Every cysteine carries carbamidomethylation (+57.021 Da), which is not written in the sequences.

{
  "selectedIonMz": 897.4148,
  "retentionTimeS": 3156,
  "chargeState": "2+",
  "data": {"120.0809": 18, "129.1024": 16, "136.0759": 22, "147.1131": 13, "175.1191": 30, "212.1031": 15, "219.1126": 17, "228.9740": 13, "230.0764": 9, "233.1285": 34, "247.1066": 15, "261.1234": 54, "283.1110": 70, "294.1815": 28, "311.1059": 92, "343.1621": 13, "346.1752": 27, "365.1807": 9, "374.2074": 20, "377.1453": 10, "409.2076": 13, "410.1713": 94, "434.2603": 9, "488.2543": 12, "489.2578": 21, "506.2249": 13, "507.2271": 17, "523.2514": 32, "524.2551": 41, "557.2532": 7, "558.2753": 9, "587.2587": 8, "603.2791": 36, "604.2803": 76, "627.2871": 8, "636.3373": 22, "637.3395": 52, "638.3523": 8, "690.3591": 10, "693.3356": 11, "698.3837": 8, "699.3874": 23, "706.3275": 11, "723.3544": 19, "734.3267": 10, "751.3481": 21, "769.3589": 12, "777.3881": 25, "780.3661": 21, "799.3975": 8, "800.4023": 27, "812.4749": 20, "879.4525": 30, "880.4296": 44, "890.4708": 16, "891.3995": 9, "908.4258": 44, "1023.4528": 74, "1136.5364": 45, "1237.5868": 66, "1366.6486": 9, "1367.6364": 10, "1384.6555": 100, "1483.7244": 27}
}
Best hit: M[Oxidation]YVFTIDQSSSNMVR (99%)
Mods: oxidation on M1 | Elemental formula: C76H120N20O26S2 | Mass error: +1.5 ppm | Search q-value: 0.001
Assigned peaks:
120.0809 immonium F
136.0759 immonium Y
175.1191 y1
247.1066 b2-CH4SO
283.1110 a2
311.1059 b2
346.1752 b3-CH4SO
410.1713 b3
693.3356 y6
780.3661 y7
891.3995 y8-NH3
908.4258 y8
1023.4528 y9
1136.5364 y10
1237.5868 y11
1366.6486 y12-H2O
1367.6364 y12-NH3
1384.6555 y12
1483.7244 y13

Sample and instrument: Sample details: organism: Metallosphaera javensis; material: whole cells; treatment: none (host monoculture). For digestion, trypsin was used. Spectra from Orbitrap Exploris 480, fragmentation method HCD.